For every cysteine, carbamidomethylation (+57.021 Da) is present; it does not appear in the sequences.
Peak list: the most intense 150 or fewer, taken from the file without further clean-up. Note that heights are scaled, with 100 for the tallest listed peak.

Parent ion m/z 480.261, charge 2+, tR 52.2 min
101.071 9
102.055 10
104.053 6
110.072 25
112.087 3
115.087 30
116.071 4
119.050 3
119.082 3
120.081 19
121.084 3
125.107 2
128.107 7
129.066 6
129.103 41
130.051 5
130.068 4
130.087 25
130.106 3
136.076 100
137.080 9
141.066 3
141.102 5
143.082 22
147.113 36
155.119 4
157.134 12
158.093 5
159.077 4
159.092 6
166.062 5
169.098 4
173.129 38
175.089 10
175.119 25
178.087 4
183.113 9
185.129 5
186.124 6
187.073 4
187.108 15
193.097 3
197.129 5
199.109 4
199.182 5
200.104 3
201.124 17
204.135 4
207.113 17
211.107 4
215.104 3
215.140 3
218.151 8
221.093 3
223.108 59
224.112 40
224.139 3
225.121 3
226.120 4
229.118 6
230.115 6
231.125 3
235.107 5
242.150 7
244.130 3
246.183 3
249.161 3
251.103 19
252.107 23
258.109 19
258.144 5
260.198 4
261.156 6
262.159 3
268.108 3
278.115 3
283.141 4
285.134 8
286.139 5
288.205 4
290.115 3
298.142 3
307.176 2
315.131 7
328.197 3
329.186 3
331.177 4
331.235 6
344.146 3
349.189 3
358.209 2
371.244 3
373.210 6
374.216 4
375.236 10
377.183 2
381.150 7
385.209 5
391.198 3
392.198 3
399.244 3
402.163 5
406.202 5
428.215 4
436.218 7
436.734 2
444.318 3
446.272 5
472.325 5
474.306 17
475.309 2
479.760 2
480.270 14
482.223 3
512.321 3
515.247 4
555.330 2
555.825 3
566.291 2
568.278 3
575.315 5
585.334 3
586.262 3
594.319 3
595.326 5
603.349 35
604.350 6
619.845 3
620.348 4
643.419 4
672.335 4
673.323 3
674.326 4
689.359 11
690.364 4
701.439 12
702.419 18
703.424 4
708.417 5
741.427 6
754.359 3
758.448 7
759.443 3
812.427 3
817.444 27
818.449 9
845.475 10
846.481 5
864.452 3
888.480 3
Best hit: AADVEVSLR (prob. 0.99)
Formula: C40H70N12O15; Species: Bombyx mori; Observed mass: 958.507 Da; Order taken from the database: none
Annotated peaks: 175.119 y1, 288.205 y2, 375.236 y3, 474.306 y4, 603.349 y5, 702.419 y6, 817.444 y7, 888.480 y8, 143.082 b2, 258.109 b3, 158.093 y1-NH3, 358.209 y3-NH3, 585.334 y5-H2O, 115.087 a2, 230.115 a3, 286.139 int(ADV), 344.146 int(DVE), 102.055 immonium E, 112.087 immonium R-NH3, 475.309 y4 iso1, 604.350 y5 iso1, 703.424 y6 iso1, 818.449 y7 iso1

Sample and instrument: The material is from Bombyx mori. Recorded for this sample: material: whole animal; time: pupa, day 3 post-pupation; stage: pupa. Digestion: trypsin. Acquisition details: instrument Orbitrap Exploris 480, fragmentation HCD.